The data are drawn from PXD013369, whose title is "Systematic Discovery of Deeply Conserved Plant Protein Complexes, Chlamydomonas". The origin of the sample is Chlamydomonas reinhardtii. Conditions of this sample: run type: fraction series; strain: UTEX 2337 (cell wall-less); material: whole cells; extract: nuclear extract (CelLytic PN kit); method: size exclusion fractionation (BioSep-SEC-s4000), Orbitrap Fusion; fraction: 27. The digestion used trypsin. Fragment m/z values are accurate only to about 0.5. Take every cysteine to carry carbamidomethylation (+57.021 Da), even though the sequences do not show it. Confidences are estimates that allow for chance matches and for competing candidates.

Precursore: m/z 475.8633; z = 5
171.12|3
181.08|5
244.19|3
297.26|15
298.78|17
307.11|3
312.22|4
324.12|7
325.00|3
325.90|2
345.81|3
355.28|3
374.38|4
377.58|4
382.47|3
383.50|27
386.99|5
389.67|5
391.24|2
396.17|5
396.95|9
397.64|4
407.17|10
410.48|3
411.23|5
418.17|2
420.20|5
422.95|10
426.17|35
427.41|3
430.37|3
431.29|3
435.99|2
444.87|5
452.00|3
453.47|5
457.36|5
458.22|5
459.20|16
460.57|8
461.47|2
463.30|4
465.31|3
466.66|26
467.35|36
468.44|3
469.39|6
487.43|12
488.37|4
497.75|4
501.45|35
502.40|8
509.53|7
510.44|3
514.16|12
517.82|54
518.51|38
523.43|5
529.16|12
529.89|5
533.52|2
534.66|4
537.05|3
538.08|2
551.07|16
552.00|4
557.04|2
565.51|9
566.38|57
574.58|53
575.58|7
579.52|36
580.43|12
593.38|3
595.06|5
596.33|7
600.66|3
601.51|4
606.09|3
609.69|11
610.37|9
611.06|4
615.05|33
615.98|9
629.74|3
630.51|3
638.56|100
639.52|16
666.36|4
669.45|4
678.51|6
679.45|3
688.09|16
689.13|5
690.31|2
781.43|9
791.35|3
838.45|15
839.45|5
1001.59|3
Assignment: YCLRPTPLVGALNRPQQVHR
Match probability: 99%
Also possible: none close
Molecular formula: C104H171N35O27S; Theoretical neutral mass: 2374.2804 Da; Share of listed intensity explained: 45%; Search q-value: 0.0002; From protein: Pseudouridine synthase RsuA/RluA-like domain-containing protein (CHLRE_07g346750v5, A0A2K3DKZ4); Species: Chlamydomonas reinhardtii; Observed mass: 2374.280 Da; Order taken from the database: Y1-C2, L3-R4, P5-T6, P7-L8, N13-Q17, H19-R20
Matched peaks: 297.26 [b4++], 312.22 [y2], 324.12 [b2], 407.17 [y10+++], 411.23 [y3], 426.17 [y11+++], 459.20 [y12+++], 501.45 [b8++], 517.82 [y8++], 529.16 [y14+++], 551.07 [b9++], 574.58 [y9++], 579.52 [b10++], 593.38 [b4], 609.69 [y10++], 615.05 [b11++], 638.56 [y11++], 688.09 [y12++], 791.35 [b6], 1001.59 [b8]